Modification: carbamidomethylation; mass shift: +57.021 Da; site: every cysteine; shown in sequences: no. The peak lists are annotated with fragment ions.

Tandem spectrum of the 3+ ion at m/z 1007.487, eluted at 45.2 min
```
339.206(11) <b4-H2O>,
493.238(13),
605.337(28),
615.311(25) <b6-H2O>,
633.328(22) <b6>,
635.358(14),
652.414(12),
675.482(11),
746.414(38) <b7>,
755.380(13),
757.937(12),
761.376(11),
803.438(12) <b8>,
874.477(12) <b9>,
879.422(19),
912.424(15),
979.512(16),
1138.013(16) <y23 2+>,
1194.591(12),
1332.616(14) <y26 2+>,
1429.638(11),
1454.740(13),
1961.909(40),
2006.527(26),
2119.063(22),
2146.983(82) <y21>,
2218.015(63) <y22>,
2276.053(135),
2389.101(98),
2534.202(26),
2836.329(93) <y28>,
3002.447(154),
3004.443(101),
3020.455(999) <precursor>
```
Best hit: LATAEFIGAWGLTEHNTGSDAGGMNTTAVK 0.60
Measured neutral mass: 3019.439 Da

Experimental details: Sample from Flavobacterium johnsoniae. Proteolytic enzyme: trypsin. MS/MS acquired on timsTOF Pro.